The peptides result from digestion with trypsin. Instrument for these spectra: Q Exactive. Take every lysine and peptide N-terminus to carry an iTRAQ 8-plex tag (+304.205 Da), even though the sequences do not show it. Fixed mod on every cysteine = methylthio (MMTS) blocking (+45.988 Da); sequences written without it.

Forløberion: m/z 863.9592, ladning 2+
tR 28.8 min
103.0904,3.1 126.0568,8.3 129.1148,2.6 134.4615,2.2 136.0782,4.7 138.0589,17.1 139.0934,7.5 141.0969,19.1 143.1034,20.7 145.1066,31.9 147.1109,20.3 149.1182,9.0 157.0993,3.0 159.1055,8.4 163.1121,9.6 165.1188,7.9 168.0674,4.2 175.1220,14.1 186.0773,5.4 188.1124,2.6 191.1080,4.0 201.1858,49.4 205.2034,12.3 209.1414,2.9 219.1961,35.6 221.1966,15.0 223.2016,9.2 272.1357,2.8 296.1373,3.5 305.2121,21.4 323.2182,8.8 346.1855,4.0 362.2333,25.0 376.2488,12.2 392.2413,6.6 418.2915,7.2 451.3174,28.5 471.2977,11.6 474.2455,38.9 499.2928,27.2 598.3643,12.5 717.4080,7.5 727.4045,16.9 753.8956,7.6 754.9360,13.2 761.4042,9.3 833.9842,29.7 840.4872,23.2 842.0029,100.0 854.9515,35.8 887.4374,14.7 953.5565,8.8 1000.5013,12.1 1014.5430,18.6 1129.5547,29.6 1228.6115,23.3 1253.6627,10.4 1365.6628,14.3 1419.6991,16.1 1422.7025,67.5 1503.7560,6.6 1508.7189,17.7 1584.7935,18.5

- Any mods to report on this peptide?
  No, nothing to report.

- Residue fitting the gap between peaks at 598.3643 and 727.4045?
  A difference of 129.0402 is observed; it matches glutamate (E), residue mass 129.0426.

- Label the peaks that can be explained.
  y1+ +R (175.1220); y3+ +GN (346.1855); y4+ +Q (474.2455); y8+ (887.4374); y9+ +I (1000.5013); y10+ +E (1129.5547); y11+ +V (1228.6115); y12+ +H (1365.6628); b1+ +G (362.2333); b2+ +H (499.2928); b3+ +V (598.3643); b4+ +E (727.4045); b5+ +I (840.4872); b6+ +I (953.5565); b9+ +AND (1253.6627); y2-NH3+ (272.1357); a2+ (471.2977); parent-H2O++ (854.9515); imm(R) (129.1148); tag ion (305.2121)

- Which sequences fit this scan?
  GHVEIIANDQGNR [99%]